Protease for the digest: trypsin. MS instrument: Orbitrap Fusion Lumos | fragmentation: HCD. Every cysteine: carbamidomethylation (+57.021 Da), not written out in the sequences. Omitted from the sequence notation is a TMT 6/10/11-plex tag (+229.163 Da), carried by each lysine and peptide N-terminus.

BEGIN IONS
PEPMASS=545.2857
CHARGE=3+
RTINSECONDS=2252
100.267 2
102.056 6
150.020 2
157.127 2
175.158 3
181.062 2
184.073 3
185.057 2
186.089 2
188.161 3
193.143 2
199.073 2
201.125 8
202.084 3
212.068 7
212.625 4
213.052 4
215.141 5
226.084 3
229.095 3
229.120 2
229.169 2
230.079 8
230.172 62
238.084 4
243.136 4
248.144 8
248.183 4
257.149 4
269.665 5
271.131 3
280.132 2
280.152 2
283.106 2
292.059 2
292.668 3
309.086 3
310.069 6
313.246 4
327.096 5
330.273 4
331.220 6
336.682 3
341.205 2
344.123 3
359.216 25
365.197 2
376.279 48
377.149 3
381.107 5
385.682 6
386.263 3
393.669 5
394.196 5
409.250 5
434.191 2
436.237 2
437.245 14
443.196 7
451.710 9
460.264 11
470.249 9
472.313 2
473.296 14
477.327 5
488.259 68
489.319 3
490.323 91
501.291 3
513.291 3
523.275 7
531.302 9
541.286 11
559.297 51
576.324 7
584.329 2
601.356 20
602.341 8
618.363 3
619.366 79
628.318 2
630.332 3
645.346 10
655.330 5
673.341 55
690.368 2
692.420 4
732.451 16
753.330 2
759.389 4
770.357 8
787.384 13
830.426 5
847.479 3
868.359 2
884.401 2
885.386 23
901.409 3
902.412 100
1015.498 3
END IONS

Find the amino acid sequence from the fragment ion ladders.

The precursor ion (m/z 545.2857, charge 3+) has a neutral mass of 1632.835 Da.

Reading from the C-terminal end, the y series starts at water plus a proton (19.018):
y1 376.279: +357.261 = K(+229.16)
y2 490.323: +114.044 = N
y3 619.366: +129.043 = E
y4 732.451: +113.085 = L/I
y5 847.479: +115.028 = D
What remains between the final y ion and the whole peptide (MH+)? 786.36 = a stretch that the mass alone does not identify

The b series is read from the N-terminus and starts from a proton (1.007):
b1 359.216: +358.209 = E with the terminal +229.16
b2 488.259: +129.043 = E
b3 559.297: +71.038 = A
b4 673.341: +114.044 = N
b5 787.384: +114.043 = N
b6 902.412: +115.028 = D
b7 1015.498: +113.086 = L/I
Spacing between the final b ion and MH+ minus water: 600.33 = a stretch that the mass alone does not identify

matched_peptide = EEANNDLENK; calculated_mass = 1632.836 Da. The ladders do not distinguish L from I.

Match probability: 0.99
Annotated peaks:
- 902.412: b6
- 490.323: y2
- 619.366: y3
- 488.259: b2
- 230.172: cleaved tag
- 673.341: b4
- 559.297: b3
- 376.279: y1
- 359.216: b1
- 885.386: b6-NH3
- 601.356: y3-H2O
- 732.451: y4
- 473.296: y2-NH3
- 787.384: b5
- 541.286: b3-H2O
- 460.264: a2
- 645.346: a4
- 531.302: a3
- 470.249: b2-H2O
- 602.341: y3-NH3
- 201.125: int(DL-CO)
- 230.079: int(ND)
- 770.357: b5-NH3
- 331.220: a1
- 102.056: imm. E
- 215.141: int(LE-CO)
- 655.330: b4-H2O
- 243.136: int(LE)
- 759.389: a5
- 229.095: int(NN)
- 202.084: int(ND-CO)
- 847.479: y5
- 344.123: int(NND)
- 1015.498: b7
- 884.401: b6-H2O
- 186.089: int(AN)
- 472.313: y2-H2O
- 229.120: int(DL)